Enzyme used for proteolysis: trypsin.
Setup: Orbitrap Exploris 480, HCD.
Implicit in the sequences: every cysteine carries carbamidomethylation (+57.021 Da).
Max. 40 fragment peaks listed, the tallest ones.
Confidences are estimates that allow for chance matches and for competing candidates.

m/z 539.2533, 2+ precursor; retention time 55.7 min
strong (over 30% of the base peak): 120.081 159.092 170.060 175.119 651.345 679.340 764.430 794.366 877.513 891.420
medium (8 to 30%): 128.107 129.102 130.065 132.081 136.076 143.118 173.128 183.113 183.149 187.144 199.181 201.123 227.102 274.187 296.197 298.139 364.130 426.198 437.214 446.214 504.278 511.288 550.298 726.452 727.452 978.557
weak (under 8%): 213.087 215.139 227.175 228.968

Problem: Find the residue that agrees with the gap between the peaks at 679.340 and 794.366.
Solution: The gap amounts to 115.026; the matching residue is aspartate (D) at residue mass 115.027.

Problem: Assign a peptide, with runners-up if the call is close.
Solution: WPDELFDR, probability 0.99

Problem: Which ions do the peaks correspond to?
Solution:
120.08: Imm-F
159.09: Imm-W
175.12: y1
437.21: y3
446.21: y7 2+
550.30: y4
679.34: y5
794.37: y6
891.42: y7
Probably mixed in: VTLLFTEVR (2+, m/z 539.32): b2 201.12, y2 274.19, y4 504.28, y5 651.35, y6 764.43, y7 877.51, y8 978.56